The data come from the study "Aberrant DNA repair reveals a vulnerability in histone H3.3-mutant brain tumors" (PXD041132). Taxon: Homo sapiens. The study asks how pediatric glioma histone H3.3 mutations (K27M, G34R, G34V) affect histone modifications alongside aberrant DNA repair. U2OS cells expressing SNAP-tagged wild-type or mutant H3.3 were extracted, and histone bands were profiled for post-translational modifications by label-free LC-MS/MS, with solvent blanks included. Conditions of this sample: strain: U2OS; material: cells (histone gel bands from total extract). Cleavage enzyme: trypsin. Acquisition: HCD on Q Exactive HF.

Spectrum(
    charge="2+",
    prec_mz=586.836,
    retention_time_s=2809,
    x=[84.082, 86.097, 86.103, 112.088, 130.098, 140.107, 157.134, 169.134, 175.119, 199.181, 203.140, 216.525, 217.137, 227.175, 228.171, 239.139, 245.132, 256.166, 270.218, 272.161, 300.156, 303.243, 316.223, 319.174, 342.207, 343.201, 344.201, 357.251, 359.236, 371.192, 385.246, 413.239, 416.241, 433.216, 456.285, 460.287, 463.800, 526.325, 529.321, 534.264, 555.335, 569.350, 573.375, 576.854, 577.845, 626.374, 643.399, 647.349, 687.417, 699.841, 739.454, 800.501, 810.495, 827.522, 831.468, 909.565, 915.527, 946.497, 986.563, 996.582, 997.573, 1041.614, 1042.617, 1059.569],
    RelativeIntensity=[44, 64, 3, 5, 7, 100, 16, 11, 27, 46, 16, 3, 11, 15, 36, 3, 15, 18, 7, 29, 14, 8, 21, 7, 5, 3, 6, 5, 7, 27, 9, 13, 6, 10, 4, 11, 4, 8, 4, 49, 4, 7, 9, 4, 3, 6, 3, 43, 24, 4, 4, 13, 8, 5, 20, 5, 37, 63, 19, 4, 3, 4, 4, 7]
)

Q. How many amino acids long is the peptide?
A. Length: 10 residues.

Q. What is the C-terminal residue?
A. R, that is, arginine.

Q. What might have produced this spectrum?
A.
1) LLDK(+56.03)ITNGSR (90%)

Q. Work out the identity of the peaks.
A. y1 at 175.119, y3 at 319.174, y4 at 433.216, y5 at 534.264, y6 at 647.349, y7 at 831.468, y7²⁺ at 416.241, y8 at 946.497, y9 at 1059.569, b2 at 227.175, b3 at 342.207, b4 at 526.325, a2 at 199.181, int. LDK(+56.03) at 413.239, L/I immonium at 86.097, R-NH3 immonium at 112.088

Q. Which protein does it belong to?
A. RNA 3'-terminal phosphate cyclase-like protein (RCL1, Q9Y2P8), residues 54 to 63.